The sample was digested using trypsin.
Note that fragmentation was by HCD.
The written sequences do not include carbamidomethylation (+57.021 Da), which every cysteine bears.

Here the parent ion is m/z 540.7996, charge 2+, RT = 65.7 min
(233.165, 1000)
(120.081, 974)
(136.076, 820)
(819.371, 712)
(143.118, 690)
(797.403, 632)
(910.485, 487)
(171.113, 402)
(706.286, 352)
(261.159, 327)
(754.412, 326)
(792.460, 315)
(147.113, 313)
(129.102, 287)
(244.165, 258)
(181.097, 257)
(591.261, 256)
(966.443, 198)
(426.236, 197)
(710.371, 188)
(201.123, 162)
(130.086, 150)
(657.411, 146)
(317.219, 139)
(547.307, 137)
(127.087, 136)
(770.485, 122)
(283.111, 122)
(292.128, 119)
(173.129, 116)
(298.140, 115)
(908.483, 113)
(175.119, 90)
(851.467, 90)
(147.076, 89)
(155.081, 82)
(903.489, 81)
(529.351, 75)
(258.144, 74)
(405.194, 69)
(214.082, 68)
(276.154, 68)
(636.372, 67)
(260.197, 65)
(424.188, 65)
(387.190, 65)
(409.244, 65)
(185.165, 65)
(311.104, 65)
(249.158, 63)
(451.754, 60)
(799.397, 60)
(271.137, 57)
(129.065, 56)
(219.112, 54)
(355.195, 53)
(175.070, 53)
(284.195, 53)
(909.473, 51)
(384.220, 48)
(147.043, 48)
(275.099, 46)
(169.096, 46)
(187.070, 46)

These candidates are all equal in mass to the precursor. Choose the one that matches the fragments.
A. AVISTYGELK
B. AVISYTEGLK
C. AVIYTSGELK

Final answer: B, AVISYTEGLK. Matched ions (b and y): 7 for A, 9 for B and 6 for C.

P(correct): 0.99
Ion assignments: 129.102 -> y1-H2O+, 130.086 -> y1-NH3+, 136.076 -> imm(Y), 143.118 -> a2+, 147.113 -> y1+, 171.113 -> b2+, 260.197 -> y2+, 284.195 -> b3+, 317.219 -> y3+, 547.307 -> y5+, 710.371 -> y6+, 797.403 -> y7+, 910.485 -> y8+
Likely interfering peptide: LFLDGEEEK, charge 2, m/z 540.27; its peaks: 261.159 -> b2+, 276.154 -> y2+, 405.194 -> y3+, 591.261 -> y5+, 706.286 -> y6+, 819.371 -> y7+, 966.443 -> y8+